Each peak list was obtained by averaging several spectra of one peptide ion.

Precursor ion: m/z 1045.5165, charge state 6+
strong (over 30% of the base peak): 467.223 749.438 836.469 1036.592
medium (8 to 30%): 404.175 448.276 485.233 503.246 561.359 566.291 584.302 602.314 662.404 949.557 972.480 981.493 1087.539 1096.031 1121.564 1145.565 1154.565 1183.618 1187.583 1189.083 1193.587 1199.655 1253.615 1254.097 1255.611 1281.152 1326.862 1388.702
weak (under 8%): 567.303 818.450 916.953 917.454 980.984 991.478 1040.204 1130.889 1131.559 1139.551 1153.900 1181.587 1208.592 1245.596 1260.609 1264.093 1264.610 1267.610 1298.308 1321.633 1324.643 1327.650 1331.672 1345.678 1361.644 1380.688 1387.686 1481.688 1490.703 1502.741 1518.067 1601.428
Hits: {"SGTASVVC[+57.0215]LLNNFYPREAKVQWKVDNALQSGNSQESVTEQDSKDSTYSLSSTLTLSK": 0.90}
Mods: carbamidomethylation on C8
Calculated monoisotopic mass: 6267.0554 Da
Fragment ions:
404.175,b5
448.276,y4
485.233,b6-H2O
503.246,b6
561.359,y5
584.302,b7-H2O
602.314,b7
662.404,y6
749.438,y7
818.450,y8-H2O
836.469,y8
916.953,y17 2+
917.454,y17 2+ M+1
949.557,y9
972.480,y18-NH3 2+
980.984,y18 2+
981.493,b18-H2O 2+
1036.592,y10
1096.031,y20 2+
1145.565,y21 2+
1189.083,y22 2+
1199.655,y11
1253.615,y23 2+
1254.097,y23 2+ M+1
1345.678,b13-H2O
1481.688,y28-NH3 2+
1502.741,y14

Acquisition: Peptides were fragmented with HCD.